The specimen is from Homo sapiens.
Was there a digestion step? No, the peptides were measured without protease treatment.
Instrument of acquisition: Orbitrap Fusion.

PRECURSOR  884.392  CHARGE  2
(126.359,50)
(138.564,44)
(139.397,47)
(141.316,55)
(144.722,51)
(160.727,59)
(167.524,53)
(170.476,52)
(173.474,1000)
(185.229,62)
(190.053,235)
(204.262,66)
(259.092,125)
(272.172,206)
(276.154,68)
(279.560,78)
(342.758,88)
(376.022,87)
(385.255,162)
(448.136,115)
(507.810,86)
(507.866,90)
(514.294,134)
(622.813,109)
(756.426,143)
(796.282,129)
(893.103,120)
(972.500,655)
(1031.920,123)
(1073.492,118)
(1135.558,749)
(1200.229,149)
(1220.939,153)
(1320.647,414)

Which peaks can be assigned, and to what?
272.172  y2 +PR
385.255  y3 +L
514.294  y4 +E
756.426  y6 +IE
972.500  y8 +SE
1135.558  y9 +Y
1320.647  y11 +GQ
190.053  b1 +(+42.01)-M(+15.99)
448.136  b3 +EE
796.282  b6 +GQY
259.092  internal-EE

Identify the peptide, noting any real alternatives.
(+42.01)-M(+15.99)EEGQYSEIEELPR
Probability: 0.99

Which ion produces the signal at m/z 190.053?
Ion b1 is the peak at m/z 190.053: the first residue (M), charge 1+.

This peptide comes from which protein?
Low affinity immunoglobulin epsilon Fc receptor (FCER2, P06734), residues 1 to 14.